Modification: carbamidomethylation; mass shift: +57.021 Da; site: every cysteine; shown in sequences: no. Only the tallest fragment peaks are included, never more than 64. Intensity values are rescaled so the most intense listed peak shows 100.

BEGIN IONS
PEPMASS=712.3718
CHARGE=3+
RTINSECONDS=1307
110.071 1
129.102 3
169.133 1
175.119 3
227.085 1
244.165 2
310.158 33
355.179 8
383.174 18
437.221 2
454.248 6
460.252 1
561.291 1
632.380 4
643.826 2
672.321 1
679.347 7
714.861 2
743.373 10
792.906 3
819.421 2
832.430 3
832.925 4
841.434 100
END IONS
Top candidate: VK[Biotin]PVGAAGGSSTPSPRPSTR (confidence 40%); alternatively another sequence or form (confidence 60%)
Observed mass: 2134.094 Da
Peak identities:
y1	175.119
y4	460.252
y13 2+	643.826
y14 2+	679.347
y15 2+	714.861
y16 2+	743.373
y17 2+	792.906
y18 2+	841.434
y18 3+	561.291
b2	454.248
y18-NH3 2+	832.925
b2-NH3	437.221

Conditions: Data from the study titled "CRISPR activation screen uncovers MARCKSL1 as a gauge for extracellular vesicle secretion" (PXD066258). Sample species: Homo sapiens. The proteins were cleaved with trypsin. Precursors were fragmented using HCD.